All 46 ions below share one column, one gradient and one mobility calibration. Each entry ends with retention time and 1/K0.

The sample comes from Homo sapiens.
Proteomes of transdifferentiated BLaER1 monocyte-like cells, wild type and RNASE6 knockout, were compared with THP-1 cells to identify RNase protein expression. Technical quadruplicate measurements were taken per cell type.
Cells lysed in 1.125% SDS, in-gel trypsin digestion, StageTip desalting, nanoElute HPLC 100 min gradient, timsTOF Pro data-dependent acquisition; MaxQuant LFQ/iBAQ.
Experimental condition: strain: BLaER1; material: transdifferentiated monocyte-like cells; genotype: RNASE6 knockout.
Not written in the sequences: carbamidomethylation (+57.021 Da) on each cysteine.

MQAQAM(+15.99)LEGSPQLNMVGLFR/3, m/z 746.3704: 85.1 min, 1/K0 0.913
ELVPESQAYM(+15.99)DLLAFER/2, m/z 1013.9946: 85.5 min, 1/K0 1.185
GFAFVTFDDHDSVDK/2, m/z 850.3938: 66.0 min, 1/K0 1.102
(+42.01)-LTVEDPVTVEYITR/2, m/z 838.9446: 77.9 min, 1/K0 1.060
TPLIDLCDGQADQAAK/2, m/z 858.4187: 54.2 min, 1/K0 1.064
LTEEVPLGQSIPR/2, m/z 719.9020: 55.5 min, 1/K0 0.994
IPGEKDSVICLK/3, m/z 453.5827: 35.9 min, 1/K0 0.792
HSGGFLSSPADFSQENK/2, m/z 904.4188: 44.3 min, 1/K0 1.079
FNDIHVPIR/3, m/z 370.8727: 38.4 min, 1/K0 0.752
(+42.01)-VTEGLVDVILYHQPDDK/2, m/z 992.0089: 85.4 min, 1/K0 1.244
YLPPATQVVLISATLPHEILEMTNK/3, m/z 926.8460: 93.6 min, 1/K0 1.111
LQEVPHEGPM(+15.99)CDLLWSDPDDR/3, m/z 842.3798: 63.8 min, 1/K0 0.937
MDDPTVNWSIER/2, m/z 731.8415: 59.7 min, 1/K0 0.991
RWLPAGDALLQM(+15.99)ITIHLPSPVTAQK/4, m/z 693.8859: 87.6 min, 1/K0 0.931
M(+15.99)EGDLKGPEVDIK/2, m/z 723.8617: 30.9 min, 1/K0 1.019
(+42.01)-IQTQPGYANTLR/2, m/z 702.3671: 42.0 min, 1/K0 0.994
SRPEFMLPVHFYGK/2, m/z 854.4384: 65.7 min, 1/K0 1.098
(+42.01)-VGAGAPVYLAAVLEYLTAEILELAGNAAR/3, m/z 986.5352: 96.4 min, 1/K0 1.246
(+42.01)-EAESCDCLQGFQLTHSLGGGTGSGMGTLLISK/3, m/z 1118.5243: 84.3 min, 1/K0 1.086
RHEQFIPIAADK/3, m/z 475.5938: 25.5 min, 1/K0 0.814
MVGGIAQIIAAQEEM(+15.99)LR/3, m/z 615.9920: 85.0 min, 1/K0 0.890
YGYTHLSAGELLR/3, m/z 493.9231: 51.7 min, 1/K0 0.777
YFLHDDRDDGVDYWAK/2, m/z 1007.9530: 54.7 min, 1/K0 1.143
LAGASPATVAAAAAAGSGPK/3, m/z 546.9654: 48.8 min, 1/K0 0.888
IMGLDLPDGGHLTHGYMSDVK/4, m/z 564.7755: 69.5 min, 1/K0 0.897
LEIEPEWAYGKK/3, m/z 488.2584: 51.6 min, 1/K0 0.814
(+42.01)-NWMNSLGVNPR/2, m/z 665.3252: 70.6 min, 1/K0 0.960
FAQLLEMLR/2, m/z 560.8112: 80.4 min, 1/K0 0.875
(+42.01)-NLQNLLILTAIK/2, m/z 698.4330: 91.2 min, 1/K0 0.990
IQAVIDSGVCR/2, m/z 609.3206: 31.9 min, 1/K0 0.901
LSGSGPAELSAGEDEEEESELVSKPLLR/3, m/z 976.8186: 69.2 min, 1/K0 1.137
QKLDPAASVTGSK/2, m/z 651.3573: 15.6 min, 1/K0 0.937
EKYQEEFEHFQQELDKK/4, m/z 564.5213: 56.7 min, 1/K0 0.785
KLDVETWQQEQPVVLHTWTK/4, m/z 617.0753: 68.7 min, 1/K0 0.896
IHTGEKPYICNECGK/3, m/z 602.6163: 10.5 min, 1/K0 0.844
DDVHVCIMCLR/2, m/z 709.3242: 56.2 min, 1/K0 0.989
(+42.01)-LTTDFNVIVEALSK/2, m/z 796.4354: 94.6 min, 1/K0 1.046
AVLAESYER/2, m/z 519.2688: 21.5 min, 1/K0 0.864
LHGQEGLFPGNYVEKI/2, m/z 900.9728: 66.0 min, 1/K0 1.098
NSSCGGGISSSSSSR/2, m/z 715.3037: 4.3 min, 1/K0 0.949
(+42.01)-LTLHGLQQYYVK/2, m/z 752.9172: 65.0 min, 1/K0 1.068
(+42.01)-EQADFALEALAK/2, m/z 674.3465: 74.7 min, 1/K0 0.960
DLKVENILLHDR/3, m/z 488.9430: 57.0 min, 1/K0 0.781
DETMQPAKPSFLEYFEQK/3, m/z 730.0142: 78.1 min, 1/K0 0.896
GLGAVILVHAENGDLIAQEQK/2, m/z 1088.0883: 71.0 min, 1/K0 1.286
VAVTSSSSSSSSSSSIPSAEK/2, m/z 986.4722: 20.1 min, 1/K0 1.135